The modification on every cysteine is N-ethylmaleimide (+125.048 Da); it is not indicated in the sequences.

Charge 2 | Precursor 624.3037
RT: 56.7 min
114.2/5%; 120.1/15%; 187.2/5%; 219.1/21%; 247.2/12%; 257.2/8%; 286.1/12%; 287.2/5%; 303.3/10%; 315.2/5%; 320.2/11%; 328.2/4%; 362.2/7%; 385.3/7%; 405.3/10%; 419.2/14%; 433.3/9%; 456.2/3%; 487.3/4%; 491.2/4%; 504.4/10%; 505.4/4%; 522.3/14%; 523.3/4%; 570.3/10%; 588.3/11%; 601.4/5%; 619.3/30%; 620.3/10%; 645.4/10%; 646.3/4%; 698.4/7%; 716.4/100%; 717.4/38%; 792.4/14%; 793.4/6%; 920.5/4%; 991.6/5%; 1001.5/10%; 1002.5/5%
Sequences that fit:
1. [+42.0106]-VDAQFGGIDQR 85%
Elemental formula: C53H82N16O19
Theoretical neutral mass: 1246.5942 Da
Backbone bonds with an ion: 6 of 10
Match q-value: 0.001
Protein match: Tyrosine--tRNA ligase, cytoplasmic (YARS1, P54577)
Taxon: Homo sapiens
Fragment annotation: {"a1": 114.2, "imm. F": 120.1, "b2": 257.2, "y2": 303.3, "b3": 328.2, "b4": 456.2, "y9-H2O++": 487.3, "y5-H2O": 570.3, "y5": 588.3, "y6": 645.4, "y6 M+1": 646.3, "y7": 792.4, "y7 M+1": 793.4, "y8": 920.5, "y9": 991.6}

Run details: Organisms in this study: Homo sapiens and Mus musculus. Experimental condition: extract: in-gel tryptic digest. Digested with trypsin. Instrument = Orbitrap Fusion Lumos; fragmentation = HCD. The fragment scans are low resolution (about ±0.5 m/z).